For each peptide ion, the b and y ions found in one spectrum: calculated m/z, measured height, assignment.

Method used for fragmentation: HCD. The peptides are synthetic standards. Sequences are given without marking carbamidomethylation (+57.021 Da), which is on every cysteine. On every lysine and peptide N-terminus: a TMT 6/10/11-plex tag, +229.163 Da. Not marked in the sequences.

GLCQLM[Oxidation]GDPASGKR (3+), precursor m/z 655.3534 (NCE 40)
175.119 8 y1; 287.192 5 b1; 295.203 2 y3^2+;
338.719 2 y4^2+; 400.276 8 b2; 422.764 100 y6^2+;
560.306 9 b3; 589.398 1 y3; 676.430 2 y4;
688.365 19 b4; 747.467 2 y5; 801.449 7 b5;
844.520 15 y6; 959.547 1 y7; 1016.569 2 y8;
1120.533 2 b8

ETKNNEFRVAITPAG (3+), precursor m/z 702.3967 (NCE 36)
147.076 4 y2; 244.129 100 y3; 345.177 14 y4;
359.213 12 b1; 409.263 5 b3^2+; 460.260 3 b2;
466.284 7 b4^2+; 523.306 9 b5^2+; 587.827 27 b6^2+;
661.361 7 b7^2+; 739.412 10 b8^2+; 784.468 1 y8;
788.946 8 b9^2+; 823.465 2 y13^2+; 824.465 35 b10^2+;
873.989 5 y14^2+; 881.007 24 b11^2+; 931.536 40 y9;
1045.604 1 b5; 1174.621 4 y11; 1288.664 2 y12

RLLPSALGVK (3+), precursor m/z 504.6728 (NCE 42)
193.639 16 b1^2+; 250.181 6 b2^2+; 306.723 8 b3^2+;
355.250 9 b4^2+; 376.276 68 y1; 386.271 12 b1;
398.766 36 b5^2+; 434.284 27 b6^2+; 475.344 23 y2;
490.826 9 b7^2+; 499.355 4 b2; 519.337 16 b8^2+;
532.366 100 y3; 568.871 4 b9^2+; 612.439 8 b3;
645.450 25 y4; 716.487 9 y5; 796.524 15 b5;
803.519 7 y6; 867.561 16 b6; 900.572 5 y7;
980.645 2 b7; 1037.667 10 b8

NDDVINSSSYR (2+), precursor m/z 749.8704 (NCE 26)
175.119 29 y1; 338.182 4 y2; 344.213 14 b1;
425.214 4 y3; 459.240 55 b2; 512.246 4 y4;
574.267 100 b3; 599.278 9 y5; 673.335 21 b4;
713.321 19 y6; 786.419 23 b5; 826.405 13 y7;
900.462 16 b6; 925.474 92 y8; 987.494 7 b7;
1040.501 51 y9; 1074.526 9 b8; 1155.528 15 y10;
1161.558 13 b9; 1324.622 15 b10

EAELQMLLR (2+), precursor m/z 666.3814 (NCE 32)
175.119 100 y1; 288.203 7 y2; 359.213 48 b1;
401.287 7 y3; 430.250 21 b2; 532.328 11 y4;
559.292 60 b3; 660.386 11 y5; 672.377 33 b4;
773.470 42 y6; 800.435 100 b5; 902.513 23 y7;
931.476 96 b6; 973.550 74 y8; 1044.560 69 b7;
1157.644 39 b8

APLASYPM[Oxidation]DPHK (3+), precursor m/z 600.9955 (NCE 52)
257.171 68 y2^2+; 301.207 100 b1; 305.697 16 y3^2+;
376.276 93 y1; 398.260 17 b2; 511.344 35 b3;
513.335 28 y2; 582.381 27 b4; 610.387 24 y3;
669.413 14 b5; 832.477 1 b6

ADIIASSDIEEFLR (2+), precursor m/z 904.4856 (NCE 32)
175.119 29 y1; 288.203 3 y2; 301.207 22 b1;
416.234 100 b2; 435.271 18 y3; 529.318 45 b3;
564.314 22 y4; 642.402 42 b4; 693.357 3 y5;
713.440 27 b5; 800.472 10 b6; 806.441 51 y6;
887.504 4 b7; 921.468 4 y7; 1002.531 48 b8;
1008.500 7 y8; 1095.532 16 y9; 1115.615 8 b9;
1166.569 30 y10; 1244.657 12 b10; 1279.653 23 y11;
1373.700 12 b11; 1392.737 27 y12; 1507.764 11 y13;
1520.768 5 b12; 1633.852 5 b13

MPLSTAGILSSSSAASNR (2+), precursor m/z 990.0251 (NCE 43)
175.119 40 y1; 289.162 4 y2; 361.211 100 b1;
376.194 6 y3; 447.231 9 y4; 458.263 14 b2;
518.268 8 y5; 571.348 14 b3; 605.300 11 y6;
658.380 14 b4; 692.332 11 y7; 759.427 10 b5;
779.364 6 y8; 830.464 8 b6; 866.396 13 y9;
887.486 41 b7; 979.480 15 y10; 1000.570 12 b8;
1113.654 5 b9; 1149.586 11 y12; 1220.623 11 y13;
1321.671 6 y14; 1408.703 12 y15; 1618.839 18 y17

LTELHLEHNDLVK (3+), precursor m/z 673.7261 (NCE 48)
343.254 22 b1; 376.276 44 y1; 412.247 11 b5^2+;
444.302 19 b2; 475.344 20 y2; 573.345 100 b3;
588.428 14 y3; 686.429 66 b4; 703.455 6 y4;
817.498 6 y5; 823.488 14 b5; 936.572 2 b6;
1065.614 2 b7

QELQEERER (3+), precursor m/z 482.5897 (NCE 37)
175.119 39 y1; 230.635 25 y3^2+; 295.156 57 y4^2+;
304.162 8 y2; 358.229 35 b1; 460.263 5 y3;
480.249 22 y7^2+; 487.271 100 b2; 544.770 10 y8^2+;
571.804 11 b7^2+; 589.305 6 y4; 600.355 39 b3;
636.325 17 b8^2+; 728.414 10 b4; 857.457 14 b5

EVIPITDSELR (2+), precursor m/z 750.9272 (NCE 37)
175.119 46 y1; 288.203 22 y2; 359.213 59 b1;
417.246 2 y3; 458.281 92 b2; 465.748 1 y8^2+;
504.278 76 y4; 571.365 100 b3; 619.305 5 y5;
668.418 4 b4; 720.352 6 y6; 781.502 15 b5;
833.436 3 y7; 882.550 4 b6; 930.489 73 y8;
997.577 14 b7; 1043.573 18 y9; 1084.609 3 b8;
1142.642 18 y10; 1213.651 8 b9; 1326.735 7 b10